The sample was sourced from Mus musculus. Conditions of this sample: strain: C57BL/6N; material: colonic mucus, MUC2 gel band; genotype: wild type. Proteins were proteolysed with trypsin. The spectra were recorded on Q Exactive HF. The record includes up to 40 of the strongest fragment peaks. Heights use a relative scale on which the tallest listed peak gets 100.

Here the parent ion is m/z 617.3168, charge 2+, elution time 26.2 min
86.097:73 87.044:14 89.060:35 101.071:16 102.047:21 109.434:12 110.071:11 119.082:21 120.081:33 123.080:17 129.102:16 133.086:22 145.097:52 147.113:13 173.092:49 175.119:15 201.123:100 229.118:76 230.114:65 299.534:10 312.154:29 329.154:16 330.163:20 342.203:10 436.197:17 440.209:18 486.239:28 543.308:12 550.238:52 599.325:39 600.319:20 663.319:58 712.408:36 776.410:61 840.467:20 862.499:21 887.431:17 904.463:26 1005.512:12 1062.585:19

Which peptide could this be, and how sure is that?
1) DLTQLLNNM[Oxidation]R: 99%

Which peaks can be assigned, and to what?
| m/z | ion |
|---|---|
| 86.097 | imm. L/I |
| 101.071 | imm. Q |
| 175.119 | y1 |
| 201.123 | a2 |
| 229.118 | b2 |
| 230.114 | int TQ |
| 312.154 | b3-18 |
| 330.163 | b3 |
| 436.197 | y3 |
| 440.209 | b4-18 |
| 486.239 | y4-64 |
| 550.238 | y4 |
| 599.325 | y5-64 |
| 663.319 | y5 |
| 712.408 | y6-64 |
| 776.410 | y6 |
| 840.467 | y7-64 |
| 887.431 | y7-17 |
| 904.463 | y7 |
| 1005.512 | y8 |

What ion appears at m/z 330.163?
m/z 330.163 is b3: the first 3 residues (DLT), charge 1+.

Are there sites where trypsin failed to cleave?
The peptide contains none.